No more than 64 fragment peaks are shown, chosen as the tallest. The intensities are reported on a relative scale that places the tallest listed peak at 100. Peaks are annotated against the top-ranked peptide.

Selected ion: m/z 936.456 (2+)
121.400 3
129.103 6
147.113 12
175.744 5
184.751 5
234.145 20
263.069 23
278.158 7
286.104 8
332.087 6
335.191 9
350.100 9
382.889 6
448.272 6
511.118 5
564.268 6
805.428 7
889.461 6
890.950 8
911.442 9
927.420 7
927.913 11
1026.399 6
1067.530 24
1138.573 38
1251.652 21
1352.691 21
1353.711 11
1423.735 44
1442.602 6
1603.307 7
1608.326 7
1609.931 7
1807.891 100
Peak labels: 147.11 y_1+, 234.15 y_2+, 335.19 y_3+, 448.27 y_4+, 911.44 y_8+, 1067.53 y_10+, 1138.57 y_11+, 1251.65 y_12+, 1352.69 y_13+, 1423.74 y_14+, 805.43 y_16++, 263.07 b_2+, 350.10 b_3+, 129.10 y_1-H2O+, 286.10 b_3-CH4SO+, 332.09 b_3-H2O+
Ranked matches:
1. M(ox)DSVATLAGVPNTELTSK and a sodium ion in place of a proton (+21.982 Da), position not fixed by the fragments [fairly confident]
From protein: Probable elongation factor 1-delta isoform X1 (LOC113496314, A0A7E5VSF0); Residues: 59-76; Protein's organism: Trichoplusia ni; Neutral mass: 1870.897 Da

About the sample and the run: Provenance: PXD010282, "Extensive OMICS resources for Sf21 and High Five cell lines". The study's record names Spodoptera frugiperda and Trichoplusia ni. The sample: strain: High Five; material: cells; extract: tryptic peptides, high pH reversed-phase prefractionated; method: MaxQuant Andromeda peak list, HCD FTMS. Proteolytic enzyme: trypsin. The software merged each recognised isotope cluster into one peak at charge 1.